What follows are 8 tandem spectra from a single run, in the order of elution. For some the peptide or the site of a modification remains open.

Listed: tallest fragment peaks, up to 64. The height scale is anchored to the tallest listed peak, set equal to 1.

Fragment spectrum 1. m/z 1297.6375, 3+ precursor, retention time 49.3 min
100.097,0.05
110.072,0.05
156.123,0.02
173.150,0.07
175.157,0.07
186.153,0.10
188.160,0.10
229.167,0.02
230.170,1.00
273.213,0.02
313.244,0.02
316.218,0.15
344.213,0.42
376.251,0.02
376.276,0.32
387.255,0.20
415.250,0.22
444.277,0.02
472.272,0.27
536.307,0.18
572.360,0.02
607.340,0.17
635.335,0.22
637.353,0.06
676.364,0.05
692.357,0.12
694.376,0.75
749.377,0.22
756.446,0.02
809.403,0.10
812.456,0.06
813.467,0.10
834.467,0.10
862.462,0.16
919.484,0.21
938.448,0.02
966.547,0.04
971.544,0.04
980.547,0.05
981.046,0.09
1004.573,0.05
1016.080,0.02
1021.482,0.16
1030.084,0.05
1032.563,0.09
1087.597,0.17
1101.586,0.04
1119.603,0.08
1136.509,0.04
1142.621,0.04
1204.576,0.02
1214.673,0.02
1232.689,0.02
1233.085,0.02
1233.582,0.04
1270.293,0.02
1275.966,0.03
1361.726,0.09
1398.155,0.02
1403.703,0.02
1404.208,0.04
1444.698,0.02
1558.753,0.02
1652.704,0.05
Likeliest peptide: [+229.1629]-NAGYGGLGLSIEGPSK[+229.1629]VDINC[+57.0215]EDM[+15.9949]EDGTC[+57.0215]K[+229.1629] via the M+1 peak [good, 90%]; else [+229.1629]-NAGYGGLGLSIEGPSK[+229.1629]VDIN[+0.9840]C[+57.0215]EDM[+15.9949]EDGTC[+57.0215]K[+229.1629] [speculative, 5%]
Explained intensity: 86%; Backbone bonds with an ion: 21 of 29; Protein's organism: Mus musculus
Ions assigned under the best match:
100.097,0.05 unassigned
110.072,0.05 unassigned
156.123,0.02 unassigned
173.150,0.07 unassigned
175.157,0.07 unassigned
186.153,0.10 unassigned
188.160,0.10 unassigned
229.167,0.02 unassigned
230.170,1.00 intact tag
273.213,0.02 unassigned
313.244,0.02 unassigned
316.218,0.15 a1
344.213,0.42 b1
376.251,0.02 unassigned
376.276,0.32 y1
387.255,0.20 a2
415.250,0.22 b2
444.277,0.02 a3
472.272,0.27 b3
536.307,0.18 y2
572.360,0.02 K[+229.1629]VD internal
607.340,0.17 a4
635.335,0.22 b4
637.353,0.06 y3
676.364,0.05 y4-H2O
692.357,0.12 b5
694.376,0.75 y4
749.377,0.22 b6
756.446,0.02 PSK[+229.1629]VD internal
809.403,0.10 y5
812.456,0.06 unassigned
813.467,0.10 unassigned
834.467,0.10 a7
862.462,0.16 b7
919.484,0.21 b8
938.448,0.02 y6
966.547,0.04 unassigned
971.544,0.04 b16-H2O++
980.547,0.05 b16++
981.046,0.09 b16++ M+1
1004.573,0.05 a9
1016.080,0.02 unassigned
1021.482,0.16 y7-CH4SO
1030.084,0.05 b17++
1032.563,0.09 b9
1087.597,0.17 b18++
1101.586,0.04 b10-H2O
1119.603,0.08 b10
1136.509,0.04 y8-CH4SO
1142.621,0.04 unassigned
1204.576,0.02 unassigned
1214.673,0.02 b11-H2O
1232.689,0.02 b11
1233.085,0.02 unassigned
1233.582,0.04 unassigned
1270.293,0.02 unassigned
1275.966,0.03 p-CH4SO+++
1361.726,0.09 b12
1398.155,0.02 unassigned
1403.703,0.02 unassigned
1404.208,0.04 unassigned
1444.698,0.02 unassigned
1558.753,0.02 unassigned
1652.704,0.05 y12-CH4SO

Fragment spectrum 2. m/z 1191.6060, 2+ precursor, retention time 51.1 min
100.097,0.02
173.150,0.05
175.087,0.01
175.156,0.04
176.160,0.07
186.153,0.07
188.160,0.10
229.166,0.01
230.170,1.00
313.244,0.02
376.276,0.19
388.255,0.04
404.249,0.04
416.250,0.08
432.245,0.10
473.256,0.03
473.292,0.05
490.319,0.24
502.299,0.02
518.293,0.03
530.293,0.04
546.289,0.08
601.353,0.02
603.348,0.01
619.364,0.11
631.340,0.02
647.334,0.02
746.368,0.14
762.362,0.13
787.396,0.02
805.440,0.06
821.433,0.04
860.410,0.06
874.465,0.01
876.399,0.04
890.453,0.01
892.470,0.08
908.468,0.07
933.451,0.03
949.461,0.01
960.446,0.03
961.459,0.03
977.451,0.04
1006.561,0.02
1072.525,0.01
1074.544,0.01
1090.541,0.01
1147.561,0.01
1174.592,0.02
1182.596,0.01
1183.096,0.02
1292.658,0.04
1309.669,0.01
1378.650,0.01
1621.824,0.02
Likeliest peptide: [+229.1629]-W[+15.9949]NTDNTLGTEISWENK[+229.1629] [tentative, 55%]; else none of these [tentative, 45%]
Ions assigned:
100.097,0.02 unassigned
173.150,0.05 unassigned
175.087,0.01 unassigned
175.156,0.04 unassigned
176.160,0.07 unassigned
186.153,0.07 unassigned
188.160,0.10 unassigned
229.166,0.01 unassigned
230.170,1.00 intact tag
313.244,0.02 unassigned
376.276,0.19 y1
388.255,0.04 unassigned
404.249,0.04 a1
416.250,0.08 unassigned
432.245,0.10 b1
473.256,0.03 unassigned
473.292,0.05 y2-NH3
490.319,0.24 y2
502.299,0.02 unassigned
518.293,0.03 a2
530.293,0.04 unassigned
546.289,0.08 b2
601.353,0.02 y3-H2O
603.348,0.01 unassigned
619.364,0.11 y3
631.340,0.02 unassigned
647.334,0.02 b3
746.368,0.14 unassigned
762.362,0.13 b4
787.396,0.02 unassigned
805.440,0.06 y4
821.433,0.04 unassigned
860.410,0.06 unassigned
874.465,0.01 y5-H2O
876.399,0.04 b5
890.453,0.01 unassigned
892.470,0.08 y5
908.468,0.07 unassigned
933.451,0.03 unassigned
949.461,0.01 a6
960.446,0.03 unassigned
961.459,0.03 unassigned
977.451,0.04 b6
1006.561,0.02 unassigned
1072.525,0.01 b7-H2O
1074.544,0.01 unassigned
1090.541,0.01 b7
1147.561,0.01 b8
1174.592,0.02 unassigned
1182.596,0.01 p-H2O++
1183.096,0.02 p-NH3++
1292.658,0.04 y9
1309.669,0.01 unassigned
1378.650,0.01 unassigned
1621.824,0.02 unassigned

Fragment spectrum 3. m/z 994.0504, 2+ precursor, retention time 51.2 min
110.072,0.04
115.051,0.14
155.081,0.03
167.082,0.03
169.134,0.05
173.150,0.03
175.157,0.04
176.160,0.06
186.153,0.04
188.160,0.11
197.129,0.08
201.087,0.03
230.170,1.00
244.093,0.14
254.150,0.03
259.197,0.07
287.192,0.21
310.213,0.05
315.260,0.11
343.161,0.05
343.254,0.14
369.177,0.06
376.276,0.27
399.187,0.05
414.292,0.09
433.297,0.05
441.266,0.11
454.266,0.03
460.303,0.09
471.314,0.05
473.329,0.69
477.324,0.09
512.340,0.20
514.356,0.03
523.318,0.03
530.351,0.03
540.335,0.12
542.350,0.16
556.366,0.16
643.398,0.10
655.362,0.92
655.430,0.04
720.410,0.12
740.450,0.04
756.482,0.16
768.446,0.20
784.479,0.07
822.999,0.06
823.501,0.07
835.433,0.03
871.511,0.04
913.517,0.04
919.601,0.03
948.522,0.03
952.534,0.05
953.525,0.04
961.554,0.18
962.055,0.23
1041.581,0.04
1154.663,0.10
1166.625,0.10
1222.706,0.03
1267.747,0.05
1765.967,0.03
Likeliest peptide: [+229.1629]-GPGVDLPSVDLSM[+15.9949]PK[+229.1629] via the M+1 peak [good, 90%]
Explained intensity: 67%; Backbone bonds with an ion: 9 of 14; Protein's organism: Mus musculus
Ions assigned:
110.072,0.04 unassigned
115.051,0.14 unassigned
155.081,0.03 unassigned
167.082,0.03 unassigned
169.134,0.05 unassigned
173.150,0.03 unassigned
175.157,0.04 unassigned
176.160,0.06 unassigned
186.153,0.04 unassigned
188.160,0.11 unassigned
197.129,0.08 unassigned
201.087,0.03 unassigned
230.170,1.00 intact tag
244.093,0.14 unassigned
254.150,0.03 PGV internal
259.197,0.07 a1
287.192,0.21 b1
310.213,0.05 unassigned
315.260,0.11 unassigned
343.161,0.05 unassigned
343.254,0.14 unassigned
369.177,0.06 PGVD internal
376.276,0.27 y1
399.187,0.05 PSVD internal
414.292,0.09 unassigned
433.297,0.05 unassigned
441.266,0.11 b3
454.266,0.03 unassigned
460.303,0.09 unassigned
471.314,0.05 unassigned
473.329,0.69 y2
477.324,0.09 unassigned
512.340,0.20 a4
514.356,0.03 unassigned
523.318,0.03 unassigned
530.351,0.03 unassigned
540.335,0.12 b4
542.350,0.16 unassigned
556.366,0.16 y3-CH4SO
643.398,0.10 y4-CH4SO
655.362,0.92 b5
655.430,0.04 unassigned
720.410,0.12 unassigned
740.450,0.04 a6
756.482,0.16 y5-CH4SO
768.446,0.20 b6
784.479,0.07 unassigned
822.999,0.06 unassigned
823.501,0.07 unassigned
835.433,0.03 unassigned
871.511,0.04 y6-CH4SO
913.517,0.04 unassigned
919.601,0.03 unassigned
948.522,0.03 unassigned
952.534,0.05 b8
953.525,0.04 unassigned
961.554,0.18 p-CH4SO++
962.055,0.23 p-CH4SO++ M+1
1041.581,0.04 unassigned
1154.663,0.10 y9-CH4SO
1166.625,0.10 b10
1222.706,0.03 unassigned
1267.747,0.05 y10-CH4SO
1765.967,0.03 unassigned

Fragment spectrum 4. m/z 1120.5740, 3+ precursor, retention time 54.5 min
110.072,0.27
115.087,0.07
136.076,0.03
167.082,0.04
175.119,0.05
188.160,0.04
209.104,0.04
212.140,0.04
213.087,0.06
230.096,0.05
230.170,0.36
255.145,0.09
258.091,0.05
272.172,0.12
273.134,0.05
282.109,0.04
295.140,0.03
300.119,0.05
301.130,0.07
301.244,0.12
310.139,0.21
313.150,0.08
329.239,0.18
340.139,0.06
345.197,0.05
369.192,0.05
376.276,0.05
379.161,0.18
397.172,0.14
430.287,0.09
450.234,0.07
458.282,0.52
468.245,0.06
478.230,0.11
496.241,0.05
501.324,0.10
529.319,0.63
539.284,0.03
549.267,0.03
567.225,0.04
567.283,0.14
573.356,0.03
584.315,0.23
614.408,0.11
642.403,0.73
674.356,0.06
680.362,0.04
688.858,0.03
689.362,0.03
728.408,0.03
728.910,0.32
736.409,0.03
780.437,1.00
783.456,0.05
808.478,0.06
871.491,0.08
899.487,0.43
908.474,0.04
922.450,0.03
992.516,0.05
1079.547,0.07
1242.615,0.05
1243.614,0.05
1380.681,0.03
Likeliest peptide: [+229.1629]-VEALPC[+57.0215]PPDSVALLDTAHYSPDPVPTNPR via the M+2 peak [good, 90%]
Explained intensity: 80%; Backbone bonds with an ion: 12 of 28; Protein's organism: Mus musculus
Ions assigned:
110.072,0.27 imm(H)
115.087,0.07 unassigned
136.076,0.03 imm(Y)
167.082,0.04 unassigned
175.119,0.05 y1
188.160,0.04 unassigned
209.104,0.04 AH internal
212.140,0.04 unassigned
213.087,0.06 PD internal
230.096,0.05 PC[+57.0215]-CO internal
230.170,0.36 intact tag
255.145,0.09 y2-NH3
258.091,0.05 PC[+57.0215] internal
272.172,0.12 y2
273.134,0.05 HY-CO internal
282.109,0.04 PDS-H2O internal
295.140,0.03 PTN-H2O internal
300.119,0.05 PDS internal
301.130,0.07 HY internal
301.244,0.12 a1
310.139,0.21 PPD internal
313.150,0.08 PTN internal
329.239,0.18 b1
340.139,0.06 unassigned
345.197,0.05 unassigned
369.192,0.05 y3-NH3
376.276,0.05 unassigned
379.161,0.18 unassigned
397.172,0.14 PPDS internal
430.287,0.09 a2
450.234,0.07 unassigned
458.282,0.52 b2
468.245,0.06 unassigned
478.230,0.11 unassigned
496.241,0.05 PPDSV internal
501.324,0.10 a3
529.319,0.63 b3
539.284,0.03 unassigned
549.267,0.03 unassigned
567.225,0.04 PC[+57.0215]PPD internal
567.283,0.14 y5-NH3
573.356,0.03 unassigned
584.315,0.23 y5
614.408,0.11 a4
642.403,0.73 b4
674.356,0.06 unassigned
680.362,0.04 unassigned
688.858,0.03 unassigned
689.362,0.03 unassigned
728.408,0.03 unassigned
728.910,0.32 unassigned
736.409,0.03 unassigned
780.437,1.00 y7
783.456,0.05 unassigned
808.478,0.06 unassigned
871.491,0.08 a6
899.487,0.43 b6
908.474,0.04 unassigned
922.450,0.03 unassigned
992.516,0.05 y9
1079.547,0.07 y10
1242.615,0.05 y11
1243.614,0.05 y11 M+1
1380.681,0.03 unassigned

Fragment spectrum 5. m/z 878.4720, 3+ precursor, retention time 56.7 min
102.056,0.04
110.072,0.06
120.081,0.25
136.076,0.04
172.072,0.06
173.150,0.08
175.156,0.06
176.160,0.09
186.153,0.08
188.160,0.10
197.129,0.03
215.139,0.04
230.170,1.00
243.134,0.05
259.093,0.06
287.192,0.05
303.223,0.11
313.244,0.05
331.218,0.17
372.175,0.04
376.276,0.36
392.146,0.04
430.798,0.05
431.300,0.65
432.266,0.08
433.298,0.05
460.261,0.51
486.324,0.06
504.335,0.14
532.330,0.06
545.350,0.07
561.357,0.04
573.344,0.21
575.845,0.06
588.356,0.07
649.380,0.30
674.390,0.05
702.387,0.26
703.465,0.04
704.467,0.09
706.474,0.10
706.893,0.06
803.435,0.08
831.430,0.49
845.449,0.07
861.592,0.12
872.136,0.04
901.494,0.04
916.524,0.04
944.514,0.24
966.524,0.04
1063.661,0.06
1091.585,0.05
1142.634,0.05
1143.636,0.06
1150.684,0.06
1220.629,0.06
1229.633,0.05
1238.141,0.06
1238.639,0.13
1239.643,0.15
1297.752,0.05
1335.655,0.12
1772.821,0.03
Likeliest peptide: [+229.1629]-TEIEEIFEDFSSDK[+229.1629]QK[+229.1629] via the M+1 peak [firm, 99%]
Explained intensity: 77%; Backbone bonds with an ion: 14 of 15; Protein's organism: Mus musculus
Ions assigned:
102.056,0.04 imm(E)
110.072,0.06 unassigned
120.081,0.25 imm(F)
136.076,0.04 unassigned
172.072,0.06 unassigned
173.150,0.08 unassigned
175.156,0.06 unassigned
176.160,0.09 unassigned
186.153,0.08 unassigned
188.160,0.10 unassigned
197.129,0.03 unassigned
215.139,0.04 EI-CO internal
230.170,1.00 intact tag
243.134,0.05 EI internal
259.093,0.06 EE internal
287.192,0.05 unassigned
303.223,0.11 a1
313.244,0.05 unassigned
331.218,0.17 b1
372.175,0.04 EIE internal
376.276,0.36 y1
392.146,0.04 FED internal
430.798,0.05 unassigned
431.300,0.65 y3++
432.266,0.08 a2
433.298,0.05 unassigned
460.261,0.51 b2
486.324,0.06 y2-H2O
504.335,0.14 y2
532.330,0.06 y5++
545.350,0.07 a3
561.357,0.04 unassigned
573.344,0.21 b3
575.845,0.06 y6++
588.356,0.07 unassigned
649.380,0.30 y7++
674.390,0.05 a4
702.387,0.26 b4
703.465,0.04 unassigned
704.467,0.09 unassigned
706.474,0.10 unassigned
706.893,0.06 y8++
803.435,0.08 a5
831.430,0.49 b5
845.449,0.07 unassigned
861.592,0.12 y3
872.136,0.04 p-H2O+++
901.494,0.04 y11++
916.524,0.04 a6
944.514,0.24 b6
966.524,0.04 unassigned
1063.661,0.06 y5
1091.585,0.05 b7
1142.634,0.05 unassigned
1143.636,0.06 unassigned
1150.684,0.06 y6
1220.629,0.06 b8
1229.633,0.05 unassigned
1238.141,0.06 unassigned
1238.639,0.13 unassigned
1239.643,0.15 unassigned
1297.752,0.05 y7
1335.655,0.12 b9
1772.821,0.03 unassigned

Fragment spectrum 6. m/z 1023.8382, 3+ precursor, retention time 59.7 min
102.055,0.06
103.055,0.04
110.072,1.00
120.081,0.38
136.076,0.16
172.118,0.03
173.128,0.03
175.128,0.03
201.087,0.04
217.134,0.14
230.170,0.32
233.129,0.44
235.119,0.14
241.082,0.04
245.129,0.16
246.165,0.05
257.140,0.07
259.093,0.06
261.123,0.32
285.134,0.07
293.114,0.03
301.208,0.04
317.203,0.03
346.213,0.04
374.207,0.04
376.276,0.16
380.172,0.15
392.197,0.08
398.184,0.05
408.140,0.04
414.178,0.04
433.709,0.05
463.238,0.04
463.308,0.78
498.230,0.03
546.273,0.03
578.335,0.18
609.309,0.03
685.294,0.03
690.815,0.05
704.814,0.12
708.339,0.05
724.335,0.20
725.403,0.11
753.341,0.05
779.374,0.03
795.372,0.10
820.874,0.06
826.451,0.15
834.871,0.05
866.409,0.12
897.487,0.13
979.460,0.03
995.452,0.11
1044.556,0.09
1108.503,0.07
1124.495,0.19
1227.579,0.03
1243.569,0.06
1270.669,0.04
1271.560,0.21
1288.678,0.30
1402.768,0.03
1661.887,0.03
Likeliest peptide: unidentified

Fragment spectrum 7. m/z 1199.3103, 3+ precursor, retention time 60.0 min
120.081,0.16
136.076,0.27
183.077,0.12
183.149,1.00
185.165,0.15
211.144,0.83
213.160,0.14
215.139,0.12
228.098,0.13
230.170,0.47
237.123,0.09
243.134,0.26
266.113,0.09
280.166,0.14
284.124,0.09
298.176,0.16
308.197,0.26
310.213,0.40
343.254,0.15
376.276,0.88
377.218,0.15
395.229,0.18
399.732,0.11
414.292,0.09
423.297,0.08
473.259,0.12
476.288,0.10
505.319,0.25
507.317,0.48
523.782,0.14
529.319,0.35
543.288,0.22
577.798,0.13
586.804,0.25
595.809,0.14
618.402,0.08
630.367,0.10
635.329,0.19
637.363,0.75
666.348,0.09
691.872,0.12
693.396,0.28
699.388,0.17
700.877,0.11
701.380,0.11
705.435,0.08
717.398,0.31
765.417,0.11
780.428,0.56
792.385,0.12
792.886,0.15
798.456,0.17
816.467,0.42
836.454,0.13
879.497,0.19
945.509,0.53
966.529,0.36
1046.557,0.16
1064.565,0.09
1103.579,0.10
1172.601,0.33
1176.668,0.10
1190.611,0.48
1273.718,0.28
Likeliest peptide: [+229.1629]-LADTSVETGSPIVLEATYSGTPPISVSWMK[+229.1629] via the M+1 peak [firm, 99%]
Explained intensity: 76%; Backbone bonds with an ion: 18 of 29; Protein's organism: Mus musculus
Ions assigned:
120.081,0.16 unassigned
136.076,0.27 imm(Y)
183.077,0.12 unassigned
183.149,1.00 PI-CO internal
185.165,0.15 IV-CO internal
211.144,0.83 PI internal
213.160,0.14 IV internal
215.139,0.12 LE-CO internal
228.098,0.13 unassigned
230.170,0.47 intact tag
237.123,0.09 unassigned
243.134,0.26 LE internal
266.113,0.09 unassigned
280.166,0.14 SPI-H2O internal
284.124,0.09 unassigned
298.176,0.16 SPI internal
308.197,0.26 PPI internal
310.213,0.40 PIV internal
343.254,0.15 b1
376.276,0.88 y1
377.218,0.15 unassigned
395.229,0.18 PPIS internal
399.732,0.11 unassigned
414.292,0.09 b2
423.297,0.08 PIVL internal
473.259,0.12 unassigned
476.288,0.10 unassigned
505.319,0.25 unassigned
507.317,0.48 y2
523.782,0.14 unassigned
529.319,0.35 b3
543.288,0.22 unassigned
577.798,0.13 unassigned
586.804,0.25 unassigned
595.809,0.14 unassigned
618.402,0.08 unassigned
630.367,0.10 b4
635.329,0.19 unassigned
637.363,0.75 y9++
666.348,0.09 unassigned
691.872,0.12 unassigned
693.396,0.28 y3
699.388,0.17 b5-H2O
700.877,0.11 unassigned
701.380,0.11 unassigned
705.435,0.08 unassigned
717.398,0.31 b5
765.417,0.11 unassigned
780.428,0.56 y4
792.385,0.12 unassigned
792.886,0.15 unassigned
798.456,0.17 b6-H2O
816.467,0.42 b6
836.454,0.13 unassigned
879.497,0.19 y5
945.509,0.53 b7
966.529,0.36 y6
1046.557,0.16 b8
1064.565,0.09 unassigned
1103.579,0.10 b9
1172.601,0.33 b10-H2O
1176.668,0.10 y8
1190.611,0.48 b10
1273.718,0.28 y9

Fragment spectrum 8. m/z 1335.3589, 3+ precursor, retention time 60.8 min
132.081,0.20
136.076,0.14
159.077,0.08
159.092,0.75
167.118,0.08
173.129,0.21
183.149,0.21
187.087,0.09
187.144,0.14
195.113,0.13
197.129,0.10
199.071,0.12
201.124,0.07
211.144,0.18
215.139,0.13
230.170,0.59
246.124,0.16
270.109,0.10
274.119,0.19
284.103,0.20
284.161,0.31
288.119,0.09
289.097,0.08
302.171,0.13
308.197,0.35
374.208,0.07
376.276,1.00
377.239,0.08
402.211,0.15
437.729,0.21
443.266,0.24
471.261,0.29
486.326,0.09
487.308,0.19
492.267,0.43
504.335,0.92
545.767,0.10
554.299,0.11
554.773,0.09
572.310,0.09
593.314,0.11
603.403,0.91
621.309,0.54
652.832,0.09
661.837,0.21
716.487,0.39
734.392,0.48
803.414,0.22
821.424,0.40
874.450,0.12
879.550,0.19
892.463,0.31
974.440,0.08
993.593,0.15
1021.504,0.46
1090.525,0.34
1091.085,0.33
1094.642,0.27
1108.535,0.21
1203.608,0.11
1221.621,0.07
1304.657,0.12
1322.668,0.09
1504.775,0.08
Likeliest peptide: [+229.1629]-FDEISAESITLSWNPPLYTGGC[+57.0215]QITNYIVQK[+229.1629] via the M+1 peak [good, 95%]
Explained intensity: 88%; Backbone bonds with an ion: 18 of 30; Protein's organism: Mus musculus
Ions assigned:
132.081,0.20 unassigned
136.076,0.14 imm(Y)
159.077,0.08 SA internal
159.092,0.75 imm(W)
167.118,0.08 PP-CO internal
173.129,0.21 IS-CO internal
183.149,0.21 PL-CO internal
187.087,0.09 unassigned
187.144,0.14 IT-CO internal
195.113,0.13 PP internal
197.129,0.10 IT-H2O internal
199.071,0.12 unassigned
201.124,0.07 IS internal
211.144,0.18 PL internal
215.139,0.13 IT internal
230.170,0.59 intact tag
246.124,0.16 SW-CO internal
270.109,0.10 SAE-H2O internal
274.119,0.19 SW internal
284.103,0.20 unassigned
284.161,0.31 SIT-H2O internal
288.119,0.09 SAE internal
289.097,0.08 C[+57.0215]Q internal
302.171,0.13 SIT internal
308.197,0.35 PPL internal
374.208,0.07 PLY internal
376.276,1.00 y1
377.239,0.08 b1
402.211,0.15 unassigned
437.729,0.21 unassigned
443.266,0.24 unassigned
471.261,0.29 PPLY internal
486.326,0.09 y2-H2O
487.308,0.19 y2-NH3
492.267,0.43 b2
504.335,0.92 y2
545.767,0.10 unassigned
554.299,0.11 unassigned
554.773,0.09 unassigned
572.310,0.09 PPLYT internal
593.314,0.11 a3
603.403,0.91 y3
621.309,0.54 b3
652.832,0.09 unassigned
661.837,0.21 unassigned
716.487,0.39 y4
734.392,0.48 b4
803.414,0.22 b5-H2O
821.424,0.40 b5
874.450,0.12 b6-H2O
879.550,0.19 y5
892.463,0.31 b6
974.440,0.08 unassigned
993.593,0.15 y6
1021.504,0.46 b7
1090.525,0.34 b8-H2O
1091.085,0.33 y17++
1094.642,0.27 y7
1108.535,0.21 b8
1203.608,0.11 b9-H2O
1221.621,0.07 b9
1304.657,0.12 b10-H2O
1322.668,0.09 b10
1504.775,0.08 b12-H2O

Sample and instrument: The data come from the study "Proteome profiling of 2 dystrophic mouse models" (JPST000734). Derived from Mus musculus. Sample conditions: strain: C57BL/6 background; material: tibialis anterior muscle; health: mixed: healthy and Duchenne muscular dystrophy models; multiplexed genotypes: wild type, mdx, mdx52 (3 mice each); fraction: IEF fraction 23. Proteolytic enzyme: trypsin. MS/MS on Q Exactive, fragmentation by HCD.